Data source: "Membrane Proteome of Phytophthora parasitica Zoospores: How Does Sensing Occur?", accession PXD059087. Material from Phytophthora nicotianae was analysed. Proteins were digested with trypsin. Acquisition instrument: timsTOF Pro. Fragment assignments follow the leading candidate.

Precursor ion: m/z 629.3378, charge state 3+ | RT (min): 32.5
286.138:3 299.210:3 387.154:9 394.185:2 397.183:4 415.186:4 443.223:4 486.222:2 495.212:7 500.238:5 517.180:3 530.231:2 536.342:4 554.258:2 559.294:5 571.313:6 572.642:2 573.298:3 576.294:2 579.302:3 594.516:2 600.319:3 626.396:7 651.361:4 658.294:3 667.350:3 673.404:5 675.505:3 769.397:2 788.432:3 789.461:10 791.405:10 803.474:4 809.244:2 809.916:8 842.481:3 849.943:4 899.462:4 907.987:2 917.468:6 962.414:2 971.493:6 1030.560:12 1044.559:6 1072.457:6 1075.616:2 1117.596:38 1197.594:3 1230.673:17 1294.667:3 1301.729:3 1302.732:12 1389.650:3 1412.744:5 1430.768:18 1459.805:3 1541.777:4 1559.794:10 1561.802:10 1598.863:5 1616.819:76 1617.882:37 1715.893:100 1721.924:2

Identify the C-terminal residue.
It is lysine (K).

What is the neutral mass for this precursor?
It comes to 1884.992 Da, via (m/z − 1.00728) × 3.

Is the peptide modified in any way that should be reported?
No, nothing to report.

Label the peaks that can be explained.
286.138 -> int(VGE) | 387.154 -> int(GEEA) | 415.186 -> int(VGEE) | 536.342 -> y(4) | 559.294 -> y(9)++ | 651.361 -> y(11)++ | 673.404 -> y(5) | 769.397 -> b(8) | 788.432 -> y(6) | 849.943 -> y(15)-NH3++ | 899.462 -> y(7)-H2O | 907.987 -> y(16)++ | 917.468 -> y(7) | 1030.560 -> y(8) | 1117.596 -> y(9) | 1230.673 -> y(10) | 1301.729 -> y(11) | 1412.744 -> y(12)-H2O | 1430.768 -> y(12) | 1541.777 -> y(13)-H2O | 1559.794 -> y(13) | 1616.819 -> y(14) | 1715.893 -> y(15)

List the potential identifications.
1. AVVGEEALSLEDHLYLK [confident]

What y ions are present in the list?
y4, y5, y6, y7, y8, y9, y10, y11, y12, y13, y14, y15 and y16.

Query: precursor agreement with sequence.
m/z (calc) = 629.3350; error = +4.4 ppm.

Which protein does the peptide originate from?
Vacuolar proton pump subunit B (L916_09363, W2J0F8), residues 416 to 432; the same sequence is also encoded elsewhere (other genes: 1).

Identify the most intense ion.
m/z 1715.893 represents y(15), namely the last 15 residues (VGEEALSLEDHLYLK), charge 1+.